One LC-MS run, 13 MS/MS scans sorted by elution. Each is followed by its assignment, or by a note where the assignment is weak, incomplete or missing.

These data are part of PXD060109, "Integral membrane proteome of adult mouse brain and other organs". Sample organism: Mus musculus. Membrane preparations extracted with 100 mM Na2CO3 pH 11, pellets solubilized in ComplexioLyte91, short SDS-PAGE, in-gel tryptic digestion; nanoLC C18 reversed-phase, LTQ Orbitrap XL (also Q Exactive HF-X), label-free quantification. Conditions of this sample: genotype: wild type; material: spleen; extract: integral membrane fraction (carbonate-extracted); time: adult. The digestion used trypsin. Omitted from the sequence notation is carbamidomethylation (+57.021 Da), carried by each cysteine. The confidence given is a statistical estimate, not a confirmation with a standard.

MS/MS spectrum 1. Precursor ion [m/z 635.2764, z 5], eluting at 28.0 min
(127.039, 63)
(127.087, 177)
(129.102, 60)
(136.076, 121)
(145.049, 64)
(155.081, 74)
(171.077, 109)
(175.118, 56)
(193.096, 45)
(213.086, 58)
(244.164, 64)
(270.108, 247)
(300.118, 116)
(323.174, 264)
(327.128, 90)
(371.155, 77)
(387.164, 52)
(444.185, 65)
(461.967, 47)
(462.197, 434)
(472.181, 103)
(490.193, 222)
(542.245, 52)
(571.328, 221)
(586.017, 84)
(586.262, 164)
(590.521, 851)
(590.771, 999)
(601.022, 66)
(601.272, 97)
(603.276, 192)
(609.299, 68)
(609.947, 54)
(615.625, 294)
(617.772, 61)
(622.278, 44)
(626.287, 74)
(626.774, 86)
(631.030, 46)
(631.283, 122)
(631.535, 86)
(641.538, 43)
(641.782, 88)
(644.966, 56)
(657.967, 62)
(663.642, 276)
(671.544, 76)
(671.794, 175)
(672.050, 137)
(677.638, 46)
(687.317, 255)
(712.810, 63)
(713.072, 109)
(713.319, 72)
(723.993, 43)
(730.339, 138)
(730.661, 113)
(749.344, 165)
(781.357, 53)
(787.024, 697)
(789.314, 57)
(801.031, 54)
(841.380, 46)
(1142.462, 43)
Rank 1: none found
Precursor neutral mass: 3171.346 Da

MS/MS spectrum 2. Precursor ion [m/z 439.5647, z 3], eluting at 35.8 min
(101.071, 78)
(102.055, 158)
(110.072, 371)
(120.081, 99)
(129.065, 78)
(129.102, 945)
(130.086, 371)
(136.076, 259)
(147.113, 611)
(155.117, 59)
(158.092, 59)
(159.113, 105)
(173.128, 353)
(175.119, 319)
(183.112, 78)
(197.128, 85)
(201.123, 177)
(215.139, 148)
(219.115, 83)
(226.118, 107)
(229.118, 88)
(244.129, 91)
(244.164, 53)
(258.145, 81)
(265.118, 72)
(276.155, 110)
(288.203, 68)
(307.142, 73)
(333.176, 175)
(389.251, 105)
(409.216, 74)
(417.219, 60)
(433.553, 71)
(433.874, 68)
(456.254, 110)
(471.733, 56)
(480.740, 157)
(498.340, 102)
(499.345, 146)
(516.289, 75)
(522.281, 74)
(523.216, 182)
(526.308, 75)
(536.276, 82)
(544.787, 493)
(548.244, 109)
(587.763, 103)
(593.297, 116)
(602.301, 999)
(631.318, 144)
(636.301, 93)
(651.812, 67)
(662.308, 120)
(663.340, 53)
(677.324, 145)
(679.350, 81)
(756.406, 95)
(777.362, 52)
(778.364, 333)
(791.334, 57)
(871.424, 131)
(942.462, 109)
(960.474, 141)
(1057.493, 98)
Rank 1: no reliable match
Precursor neutral mass: 1315.672 Da

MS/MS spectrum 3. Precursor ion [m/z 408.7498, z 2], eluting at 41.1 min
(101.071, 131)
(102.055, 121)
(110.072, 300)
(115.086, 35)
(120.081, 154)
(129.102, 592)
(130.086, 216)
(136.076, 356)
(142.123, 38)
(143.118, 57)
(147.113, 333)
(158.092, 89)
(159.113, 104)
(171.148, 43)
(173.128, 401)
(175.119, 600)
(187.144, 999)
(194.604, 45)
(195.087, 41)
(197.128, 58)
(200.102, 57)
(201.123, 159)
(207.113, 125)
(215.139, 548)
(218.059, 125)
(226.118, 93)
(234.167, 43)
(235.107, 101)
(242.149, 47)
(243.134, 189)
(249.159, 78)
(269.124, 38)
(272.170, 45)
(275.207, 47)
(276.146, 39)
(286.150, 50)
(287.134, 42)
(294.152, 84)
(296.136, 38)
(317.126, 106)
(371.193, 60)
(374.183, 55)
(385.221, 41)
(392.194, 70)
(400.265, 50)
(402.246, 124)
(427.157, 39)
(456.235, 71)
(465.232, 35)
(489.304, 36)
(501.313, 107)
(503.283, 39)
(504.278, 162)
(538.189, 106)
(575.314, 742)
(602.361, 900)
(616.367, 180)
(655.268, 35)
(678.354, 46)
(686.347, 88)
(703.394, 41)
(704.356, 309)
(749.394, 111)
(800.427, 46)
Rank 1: TITVVQR [moderate]
Precursor neutral mass: 815.485 Da
What each peak is:
(101.071, 131) Imm-Q
(102.055, 121) none
(110.072, 300) none
(115.086, 35) none
(120.081, 154) none
(129.102, 592) none
(130.086, 216) none
(136.076, 356) none
(142.123, 38) none
(143.118, 57) none
(147.113, 333) none
(158.092, 89) y1-NH3
(159.113, 104) none
(171.148, 43) none
(173.128, 401) none
(175.119, 600) y1
(187.144, 999) a2
(194.604, 45) none
(195.087, 41) none
(197.128, 58) b2-H2O
(200.102, 57) none
(201.123, 159) none
(207.113, 125) none
(215.139, 548) b2
(218.059, 125) none
(226.118, 93) none
(234.167, 43) none
(235.107, 101) none
(242.149, 47) none
(243.134, 189) none
(249.159, 78) none
(269.124, 38) none
(272.170, 45) none
(275.207, 47) none
(276.146, 39) none
(286.150, 50) y2-NH3
(287.134, 42) none
(294.152, 84) none
(296.136, 38) none
(317.126, 106) none
(371.193, 60) none
(374.183, 55) none
(385.221, 41) y3-NH3
(392.194, 70) none
(400.265, 50) none
(402.246, 124) y3
(427.157, 39) none
(456.235, 71) none
(465.232, 35) none
(489.304, 36) none
(501.313, 107) y4
(503.283, 39) none
(504.278, 162) none
(538.189, 106) none
(575.314, 742) none
(602.361, 900) y5
(616.367, 180) none
(655.268, 35) none
(678.354, 46) none
(686.347, 88) none
(703.394, 41) none
(704.356, 309) none
(749.394, 111) none
(800.427, 46) none

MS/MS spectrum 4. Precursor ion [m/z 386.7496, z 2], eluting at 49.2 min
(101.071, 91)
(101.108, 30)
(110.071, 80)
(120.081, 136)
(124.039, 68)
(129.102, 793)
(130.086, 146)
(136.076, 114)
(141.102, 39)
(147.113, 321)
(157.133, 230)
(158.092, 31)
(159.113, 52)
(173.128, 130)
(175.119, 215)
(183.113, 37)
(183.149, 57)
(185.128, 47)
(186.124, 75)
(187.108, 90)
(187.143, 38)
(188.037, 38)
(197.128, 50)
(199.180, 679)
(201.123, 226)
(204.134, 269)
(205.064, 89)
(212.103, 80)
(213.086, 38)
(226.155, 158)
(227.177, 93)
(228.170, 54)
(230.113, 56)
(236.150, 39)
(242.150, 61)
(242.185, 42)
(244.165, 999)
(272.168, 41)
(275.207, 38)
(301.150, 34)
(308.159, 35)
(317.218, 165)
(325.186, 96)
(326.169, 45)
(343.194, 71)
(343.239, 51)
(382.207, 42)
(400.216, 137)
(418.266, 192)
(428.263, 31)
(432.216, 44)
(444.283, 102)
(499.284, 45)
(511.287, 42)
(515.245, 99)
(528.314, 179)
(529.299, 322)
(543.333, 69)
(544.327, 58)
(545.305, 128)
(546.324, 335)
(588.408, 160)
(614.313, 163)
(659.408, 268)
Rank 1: LLQTIGK [very strong]
Calculated monoisotopic mass: 771.4854 Da; Mass error: -1.0 ppm; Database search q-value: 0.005; Organism: Mus musculus; Precursor neutral mass: 771.485 Da
What each peak is:
(101.071, 91) Imm-Q
(101.108, 30) Imm-K
(110.071, 80) none
(120.081, 136) none
(124.039, 68) none
(129.102, 793) y1-H2O
(130.086, 146) y1-NH3
(136.076, 114) none
(141.102, 39) none
(147.113, 321) y1
(157.133, 230) none
(158.092, 31) none
(159.113, 52) none
(173.128, 130) none
(175.119, 215) none
(183.113, 37) none
(183.149, 57) none
(185.128, 47) none
(186.124, 75) y2-H2O
(187.108, 90) y2-NH3
(187.143, 38) none
(188.037, 38) none
(197.128, 50) none
(199.180, 679) a2
(201.123, 226) y4-NH3²⁺
(204.134, 269) y2
(205.064, 89) none
(212.103, 80) none
(213.086, 38) none
(226.155, 158) none
(227.177, 93) b2
(228.170, 54) none
(230.113, 56) none
(236.150, 39) none
(242.150, 61) none
(242.185, 42) none
(244.165, 999) none
(272.168, 41) none
(275.207, 38) none
(301.150, 34) none
(308.159, 35) none
(317.218, 165) y3
(325.186, 96) none
(326.169, 45) none
(343.194, 71) none
(343.239, 51) none
(382.207, 42) none
(400.216, 137) internal QTIG
(418.266, 192) y4
(428.263, 31) none
(432.216, 44) none
(444.283, 102) none
(499.284, 45) none
(511.287, 42) none
(515.245, 99) none
(528.314, 179) y5-H2O
(529.299, 322) y5-NH3
(543.333, 69) none
(544.327, 58) none
(545.305, 128) none
(546.324, 335) y5
(588.408, 160) none
(614.313, 163) none
(659.408, 268) y6

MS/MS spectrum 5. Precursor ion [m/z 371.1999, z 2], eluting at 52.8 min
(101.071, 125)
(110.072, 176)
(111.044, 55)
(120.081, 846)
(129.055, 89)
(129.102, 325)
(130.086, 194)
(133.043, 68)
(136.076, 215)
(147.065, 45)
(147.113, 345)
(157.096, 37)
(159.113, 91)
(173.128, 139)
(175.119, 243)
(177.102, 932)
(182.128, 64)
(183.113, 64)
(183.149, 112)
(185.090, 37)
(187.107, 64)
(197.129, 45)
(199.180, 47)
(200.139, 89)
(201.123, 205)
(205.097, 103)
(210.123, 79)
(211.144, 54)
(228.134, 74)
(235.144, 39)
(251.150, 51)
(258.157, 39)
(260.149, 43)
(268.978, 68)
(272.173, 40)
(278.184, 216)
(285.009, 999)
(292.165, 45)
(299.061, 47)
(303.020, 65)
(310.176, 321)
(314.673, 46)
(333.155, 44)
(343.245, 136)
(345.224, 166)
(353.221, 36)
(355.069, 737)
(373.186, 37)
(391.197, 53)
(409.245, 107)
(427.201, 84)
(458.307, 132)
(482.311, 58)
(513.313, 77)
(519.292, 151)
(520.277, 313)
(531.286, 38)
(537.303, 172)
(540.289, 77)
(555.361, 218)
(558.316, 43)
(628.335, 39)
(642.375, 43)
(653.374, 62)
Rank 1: unknown
Precursor neutral mass: 740.385 Da

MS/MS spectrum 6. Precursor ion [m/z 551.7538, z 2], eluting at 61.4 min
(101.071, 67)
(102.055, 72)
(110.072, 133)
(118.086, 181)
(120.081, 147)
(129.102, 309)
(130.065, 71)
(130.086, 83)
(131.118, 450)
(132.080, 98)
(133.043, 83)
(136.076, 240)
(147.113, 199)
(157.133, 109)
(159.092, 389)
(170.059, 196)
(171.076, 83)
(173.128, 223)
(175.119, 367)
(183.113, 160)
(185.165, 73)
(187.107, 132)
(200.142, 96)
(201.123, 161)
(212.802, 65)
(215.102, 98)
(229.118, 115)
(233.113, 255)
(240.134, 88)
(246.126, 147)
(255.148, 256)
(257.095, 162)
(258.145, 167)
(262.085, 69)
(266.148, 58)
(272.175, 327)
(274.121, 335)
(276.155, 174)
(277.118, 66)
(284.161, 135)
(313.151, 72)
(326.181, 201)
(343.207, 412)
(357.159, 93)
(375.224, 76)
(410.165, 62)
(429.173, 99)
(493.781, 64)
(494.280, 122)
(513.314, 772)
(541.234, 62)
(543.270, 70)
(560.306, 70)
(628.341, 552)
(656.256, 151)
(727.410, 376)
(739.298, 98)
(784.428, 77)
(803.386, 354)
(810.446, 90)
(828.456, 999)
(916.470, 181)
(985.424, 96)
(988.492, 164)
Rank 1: unassigned
Precursor neutral mass: 1101.493 Da
Seems to contain ions of: ICTVDGIPAR (2+), giving y1 175.119, b2 274.121, y3 343.207, y5 513.314, y6 628.341, y7 727.410, y8 828.456, y9 988.492

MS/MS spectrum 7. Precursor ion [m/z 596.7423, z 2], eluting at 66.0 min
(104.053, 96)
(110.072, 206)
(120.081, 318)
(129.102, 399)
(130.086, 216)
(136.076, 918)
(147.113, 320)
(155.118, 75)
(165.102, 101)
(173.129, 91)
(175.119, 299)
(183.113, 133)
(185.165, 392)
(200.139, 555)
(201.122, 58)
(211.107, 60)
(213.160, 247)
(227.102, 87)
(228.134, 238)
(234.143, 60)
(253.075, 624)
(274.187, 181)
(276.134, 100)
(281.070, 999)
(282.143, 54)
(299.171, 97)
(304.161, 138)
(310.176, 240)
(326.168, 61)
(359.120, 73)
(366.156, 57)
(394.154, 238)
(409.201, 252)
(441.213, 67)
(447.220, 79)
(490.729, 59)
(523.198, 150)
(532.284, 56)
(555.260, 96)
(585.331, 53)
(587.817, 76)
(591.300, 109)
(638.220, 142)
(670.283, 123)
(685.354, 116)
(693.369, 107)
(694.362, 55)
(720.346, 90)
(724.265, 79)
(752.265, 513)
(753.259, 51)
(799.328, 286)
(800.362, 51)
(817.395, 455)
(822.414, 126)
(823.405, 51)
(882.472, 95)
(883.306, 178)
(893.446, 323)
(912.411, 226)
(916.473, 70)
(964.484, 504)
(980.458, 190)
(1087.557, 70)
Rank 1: not identified
Precursor neutral mass: 1191.470 Da

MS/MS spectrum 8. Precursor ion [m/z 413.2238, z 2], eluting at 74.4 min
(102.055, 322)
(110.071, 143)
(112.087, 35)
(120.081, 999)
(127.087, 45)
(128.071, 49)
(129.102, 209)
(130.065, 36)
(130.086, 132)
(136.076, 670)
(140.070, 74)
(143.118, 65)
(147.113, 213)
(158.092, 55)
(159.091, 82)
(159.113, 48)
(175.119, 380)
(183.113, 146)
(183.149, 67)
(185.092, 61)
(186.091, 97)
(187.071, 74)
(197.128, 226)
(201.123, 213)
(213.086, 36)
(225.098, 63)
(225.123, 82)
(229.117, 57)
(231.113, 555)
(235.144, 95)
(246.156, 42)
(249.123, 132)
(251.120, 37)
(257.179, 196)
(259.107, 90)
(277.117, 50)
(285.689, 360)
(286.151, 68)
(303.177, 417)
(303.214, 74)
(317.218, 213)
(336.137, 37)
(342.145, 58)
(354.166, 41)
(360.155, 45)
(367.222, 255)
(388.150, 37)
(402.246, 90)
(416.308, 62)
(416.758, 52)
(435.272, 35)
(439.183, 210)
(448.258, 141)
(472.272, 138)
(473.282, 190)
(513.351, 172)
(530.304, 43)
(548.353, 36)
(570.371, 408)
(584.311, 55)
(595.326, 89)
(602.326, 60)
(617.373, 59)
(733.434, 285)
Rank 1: unidentified
Precursor neutral mass: 824.433 Da

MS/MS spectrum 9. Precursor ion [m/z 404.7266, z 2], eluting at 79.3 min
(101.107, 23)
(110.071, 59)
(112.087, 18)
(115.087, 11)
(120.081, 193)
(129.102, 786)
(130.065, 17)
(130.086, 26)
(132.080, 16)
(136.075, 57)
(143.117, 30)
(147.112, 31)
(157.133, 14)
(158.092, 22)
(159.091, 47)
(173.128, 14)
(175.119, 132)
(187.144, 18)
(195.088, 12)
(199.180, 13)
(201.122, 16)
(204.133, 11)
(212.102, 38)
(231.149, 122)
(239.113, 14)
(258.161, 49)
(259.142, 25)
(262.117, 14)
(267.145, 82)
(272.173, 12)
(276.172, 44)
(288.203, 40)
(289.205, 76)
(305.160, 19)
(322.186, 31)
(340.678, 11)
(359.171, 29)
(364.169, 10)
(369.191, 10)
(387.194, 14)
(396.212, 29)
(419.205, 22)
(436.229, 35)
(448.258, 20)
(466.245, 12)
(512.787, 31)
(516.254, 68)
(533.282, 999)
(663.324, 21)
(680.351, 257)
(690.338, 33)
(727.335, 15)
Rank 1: none found
Precursor neutral mass: 807.439 Da

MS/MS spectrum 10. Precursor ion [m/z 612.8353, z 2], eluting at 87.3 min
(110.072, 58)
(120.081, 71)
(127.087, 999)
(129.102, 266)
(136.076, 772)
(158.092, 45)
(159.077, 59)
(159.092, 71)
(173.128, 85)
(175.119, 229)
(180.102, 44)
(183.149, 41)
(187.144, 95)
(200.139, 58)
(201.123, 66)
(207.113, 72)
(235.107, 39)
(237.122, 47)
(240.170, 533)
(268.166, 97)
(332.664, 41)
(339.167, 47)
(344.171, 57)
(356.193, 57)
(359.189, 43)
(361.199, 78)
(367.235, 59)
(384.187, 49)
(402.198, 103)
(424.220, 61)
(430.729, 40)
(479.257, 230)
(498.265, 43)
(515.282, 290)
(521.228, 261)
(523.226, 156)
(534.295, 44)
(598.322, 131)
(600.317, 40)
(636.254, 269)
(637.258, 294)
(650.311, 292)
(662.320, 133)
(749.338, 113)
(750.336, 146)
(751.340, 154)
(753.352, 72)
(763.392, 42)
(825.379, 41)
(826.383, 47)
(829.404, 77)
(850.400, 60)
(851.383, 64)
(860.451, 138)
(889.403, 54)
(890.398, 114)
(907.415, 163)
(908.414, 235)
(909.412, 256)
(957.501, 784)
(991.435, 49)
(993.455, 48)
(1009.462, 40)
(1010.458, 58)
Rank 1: unknown
Precursor neutral mass: 1223.656 Da
Seems to contain ions of: KGTDIM[Oxidation]YTGTLDCWR (3+), giving y1 175.119, y2 361.199, b4 402.198, b5 515.282, y3 521.228, y4 636.254, b6 662.320, y5 749.338, b7 825.379, y7 907.415

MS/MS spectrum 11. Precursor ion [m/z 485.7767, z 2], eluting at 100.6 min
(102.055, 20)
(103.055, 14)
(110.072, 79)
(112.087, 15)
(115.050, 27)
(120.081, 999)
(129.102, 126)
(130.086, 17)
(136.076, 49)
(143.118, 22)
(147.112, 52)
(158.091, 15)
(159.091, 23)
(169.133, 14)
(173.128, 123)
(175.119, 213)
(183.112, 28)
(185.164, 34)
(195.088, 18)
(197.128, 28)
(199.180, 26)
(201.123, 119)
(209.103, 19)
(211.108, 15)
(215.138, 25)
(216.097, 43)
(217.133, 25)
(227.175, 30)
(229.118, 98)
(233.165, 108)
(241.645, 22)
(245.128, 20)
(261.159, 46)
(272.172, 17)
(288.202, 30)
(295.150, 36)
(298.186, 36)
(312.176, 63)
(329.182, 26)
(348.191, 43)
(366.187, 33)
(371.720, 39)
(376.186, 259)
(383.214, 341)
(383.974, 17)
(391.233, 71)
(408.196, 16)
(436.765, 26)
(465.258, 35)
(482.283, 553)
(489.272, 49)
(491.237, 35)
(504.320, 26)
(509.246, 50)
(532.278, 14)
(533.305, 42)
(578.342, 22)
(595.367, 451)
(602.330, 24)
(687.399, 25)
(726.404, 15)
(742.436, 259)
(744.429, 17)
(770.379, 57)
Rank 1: not identified
Precursor neutral mass: 969.539 Da

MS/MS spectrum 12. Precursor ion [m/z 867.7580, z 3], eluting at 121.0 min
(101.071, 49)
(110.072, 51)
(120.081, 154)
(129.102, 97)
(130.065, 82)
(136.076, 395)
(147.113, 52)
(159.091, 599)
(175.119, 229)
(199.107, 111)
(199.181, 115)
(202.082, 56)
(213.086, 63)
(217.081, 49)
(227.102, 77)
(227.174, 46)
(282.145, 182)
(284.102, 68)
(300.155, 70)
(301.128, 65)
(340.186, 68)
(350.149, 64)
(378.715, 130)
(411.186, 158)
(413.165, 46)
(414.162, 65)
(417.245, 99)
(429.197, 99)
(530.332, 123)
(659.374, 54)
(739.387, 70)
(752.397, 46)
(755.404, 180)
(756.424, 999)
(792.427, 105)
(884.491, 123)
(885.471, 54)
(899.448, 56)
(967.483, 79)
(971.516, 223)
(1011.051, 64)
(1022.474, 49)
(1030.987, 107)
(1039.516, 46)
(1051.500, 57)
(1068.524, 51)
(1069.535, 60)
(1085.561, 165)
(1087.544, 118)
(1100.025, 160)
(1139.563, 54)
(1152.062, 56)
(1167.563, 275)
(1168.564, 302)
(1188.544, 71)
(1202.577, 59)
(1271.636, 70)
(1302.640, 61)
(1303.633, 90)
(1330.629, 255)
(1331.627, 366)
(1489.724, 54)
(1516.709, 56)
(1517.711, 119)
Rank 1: not identified
Precursor neutral mass: 2600.252 Da

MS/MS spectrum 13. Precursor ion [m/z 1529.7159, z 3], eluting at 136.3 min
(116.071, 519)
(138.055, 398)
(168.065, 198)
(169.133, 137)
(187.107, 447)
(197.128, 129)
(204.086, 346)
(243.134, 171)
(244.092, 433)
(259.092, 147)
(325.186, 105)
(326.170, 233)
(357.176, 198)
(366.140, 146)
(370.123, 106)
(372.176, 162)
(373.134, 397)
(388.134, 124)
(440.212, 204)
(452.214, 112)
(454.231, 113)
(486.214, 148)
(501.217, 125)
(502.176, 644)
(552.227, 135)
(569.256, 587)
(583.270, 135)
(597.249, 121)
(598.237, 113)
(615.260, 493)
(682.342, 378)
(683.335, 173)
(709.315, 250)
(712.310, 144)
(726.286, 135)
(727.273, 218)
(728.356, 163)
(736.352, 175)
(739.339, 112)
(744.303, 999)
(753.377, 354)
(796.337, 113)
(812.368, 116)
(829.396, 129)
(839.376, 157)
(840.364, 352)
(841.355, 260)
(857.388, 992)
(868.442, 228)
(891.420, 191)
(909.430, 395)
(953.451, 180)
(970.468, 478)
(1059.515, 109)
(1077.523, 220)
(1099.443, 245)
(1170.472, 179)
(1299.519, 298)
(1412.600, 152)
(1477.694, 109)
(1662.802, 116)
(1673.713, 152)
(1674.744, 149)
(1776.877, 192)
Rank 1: NEEEIEIIPVQEEEEEEAEINFPAPPQEQESLPVENEIAP [strong]
Calculated monoisotopic mass: 4586.1236 Da; Mass error: +0.5 ppm; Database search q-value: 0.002; Organism: Mus musculus; Precursor neutral mass: 4586.126 Da
What each peak is:
(116.071, 519) y1
(138.055, 398) none
(168.065, 198) none
(169.133, 137) internal PV-CO
(187.107, 447) y2
(197.128, 129) internal PV
(204.086, 346) none
(243.134, 171) internal EI
(244.092, 433) b2
(259.092, 147) internal EE
(325.186, 105) internal PVQ
(326.170, 233) internal PVE
(357.176, 198) internal VQE
(366.140, 146) none
(370.123, 106) internal EEE-H2O
(372.176, 162) internal EEI
(373.134, 397) b3
(388.134, 124) internal EEE
(440.212, 204) internal PVEN
(452.214, 112) internal PPQE
(454.231, 113) internal PVQE
(486.214, 148) none
(501.217, 125) internal EEEI
(502.176, 644) b4
(552.227, 135) none
(569.256, 587) internal PVENE
(583.270, 135) internal PVQEE
(597.249, 121) b5-H2O
(598.237, 113) b5-NH3
(615.260, 493) b5
(682.342, 378) internal PVENEI
(683.335, 173) none
(709.315, 250) internal PPQEQE
(712.310, 144) internal PVQEEE
(726.286, 135) b6-H2O
(727.273, 218) b6-NH3
(728.356, 163) none
(736.352, 175) none
(739.339, 112) none
(744.303, 999) b6
(753.377, 354) y7-H2O
(796.337, 113) none
(812.368, 116) none
(829.396, 129) a7
(839.376, 157) b7-H2O
(840.364, 352) b7-NH3
(841.355, 260) none
(857.388, 992) b7
(868.442, 228) y8
(891.420, 191) none
(909.430, 395) none
(953.451, 180) b8-NH3
(970.468, 478) b8
(1059.515, 109) none
(1077.523, 220) none
(1099.443, 245) none
(1170.472, 179) none
(1299.519, 298) none
(1412.600, 152) none
(1477.694, 109) none
(1662.802, 116) none
(1673.713, 152) none
(1674.744, 149) none
(1776.877, 192) y16